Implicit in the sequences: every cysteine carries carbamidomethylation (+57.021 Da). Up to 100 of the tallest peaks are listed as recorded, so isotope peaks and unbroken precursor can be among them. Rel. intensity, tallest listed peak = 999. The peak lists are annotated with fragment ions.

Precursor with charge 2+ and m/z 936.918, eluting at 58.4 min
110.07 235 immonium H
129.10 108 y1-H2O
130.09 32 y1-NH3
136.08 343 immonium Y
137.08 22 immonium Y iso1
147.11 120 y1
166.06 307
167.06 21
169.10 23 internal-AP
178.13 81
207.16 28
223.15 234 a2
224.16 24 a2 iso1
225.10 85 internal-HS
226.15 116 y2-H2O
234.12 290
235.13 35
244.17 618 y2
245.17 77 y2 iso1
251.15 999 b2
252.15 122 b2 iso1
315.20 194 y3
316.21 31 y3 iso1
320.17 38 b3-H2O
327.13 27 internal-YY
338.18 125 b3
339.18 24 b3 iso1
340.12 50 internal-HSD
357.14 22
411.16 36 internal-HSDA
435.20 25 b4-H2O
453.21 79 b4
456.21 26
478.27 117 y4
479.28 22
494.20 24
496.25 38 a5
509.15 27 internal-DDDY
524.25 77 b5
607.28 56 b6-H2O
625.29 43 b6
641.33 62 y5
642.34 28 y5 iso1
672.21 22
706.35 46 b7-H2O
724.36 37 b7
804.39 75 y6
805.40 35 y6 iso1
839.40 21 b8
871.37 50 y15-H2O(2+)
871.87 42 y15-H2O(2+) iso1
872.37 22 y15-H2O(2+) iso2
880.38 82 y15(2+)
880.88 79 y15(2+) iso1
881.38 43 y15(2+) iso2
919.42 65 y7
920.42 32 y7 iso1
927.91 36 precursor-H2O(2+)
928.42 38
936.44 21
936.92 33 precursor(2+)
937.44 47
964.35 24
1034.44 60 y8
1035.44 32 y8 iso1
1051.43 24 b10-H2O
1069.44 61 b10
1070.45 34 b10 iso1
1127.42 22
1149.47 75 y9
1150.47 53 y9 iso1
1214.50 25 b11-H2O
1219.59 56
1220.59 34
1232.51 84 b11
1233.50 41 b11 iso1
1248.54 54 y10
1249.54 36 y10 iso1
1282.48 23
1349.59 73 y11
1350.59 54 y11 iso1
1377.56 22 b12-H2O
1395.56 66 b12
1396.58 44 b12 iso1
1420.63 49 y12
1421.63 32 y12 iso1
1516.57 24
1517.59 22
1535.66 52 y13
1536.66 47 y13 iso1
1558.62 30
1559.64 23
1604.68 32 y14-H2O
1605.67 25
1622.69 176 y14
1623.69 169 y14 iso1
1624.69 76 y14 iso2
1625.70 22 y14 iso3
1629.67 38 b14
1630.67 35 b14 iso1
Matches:
- LHSDATVDDDYYYAPK - 99%
Modified residues: none
Elemental formula: C84H117N19O30
Intensity explained: 84%
Bond coverage: 15 of 15
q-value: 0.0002
Measured neutral mass: 1871.821 Da

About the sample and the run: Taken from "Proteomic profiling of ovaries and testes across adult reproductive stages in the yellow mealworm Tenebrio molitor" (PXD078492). Species: Tenebrio molitor. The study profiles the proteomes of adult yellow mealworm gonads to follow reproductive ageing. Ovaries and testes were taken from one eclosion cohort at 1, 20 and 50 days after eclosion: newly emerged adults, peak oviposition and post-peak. The sample: material: ovary; time: 1 days post-eclosion. Enzyme: trypsin. The measurements used Q Exactive HF as the mass spectrometer and HCD for fragmentation.